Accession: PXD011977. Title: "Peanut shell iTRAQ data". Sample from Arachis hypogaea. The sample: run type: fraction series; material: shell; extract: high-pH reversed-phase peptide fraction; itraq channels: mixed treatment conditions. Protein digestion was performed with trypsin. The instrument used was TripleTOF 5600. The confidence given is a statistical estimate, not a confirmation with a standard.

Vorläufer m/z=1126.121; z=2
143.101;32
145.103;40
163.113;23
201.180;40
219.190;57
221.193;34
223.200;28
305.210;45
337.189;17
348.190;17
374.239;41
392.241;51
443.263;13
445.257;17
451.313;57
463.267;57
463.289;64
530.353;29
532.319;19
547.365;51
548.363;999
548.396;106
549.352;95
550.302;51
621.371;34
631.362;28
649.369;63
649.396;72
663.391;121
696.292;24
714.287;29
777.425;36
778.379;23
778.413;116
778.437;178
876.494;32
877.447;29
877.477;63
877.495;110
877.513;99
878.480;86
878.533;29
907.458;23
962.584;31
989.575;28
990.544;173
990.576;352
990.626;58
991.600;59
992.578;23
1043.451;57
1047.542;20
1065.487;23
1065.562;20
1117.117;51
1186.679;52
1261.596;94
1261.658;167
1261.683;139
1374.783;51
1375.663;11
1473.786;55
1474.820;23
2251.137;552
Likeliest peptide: (+304.21)-SASVEVIPVSAEDDPK(+304.21)
Probability: 99%
Not ruled out: none close
Formula: C84[13C]14H163N23[15N]2O34 | Share of listed intensity explained: 47% | Bond coverage: 13 of 15 | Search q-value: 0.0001 | Neutral mass: 2250.227 Da | Residues the ladder does not order: P8-V9, S10-A11
Peak annotations:
  548.363 y2
  990.576 b7
  1261.658 y9
  663.391 y3
  778.413 b5
  877.495 b6
  463.289 b2
  649.369 b4
  451.313 y1
  1473.786 b12
  1186.679 b9
  392.241 b1
  550.302 b3
  1117.117 precursor-H2O²⁺
  305.210 whole tag
  530.353 y2-H2O
  631.362 b4-H2O
  907.458 y5
  1047.542 y7-H2O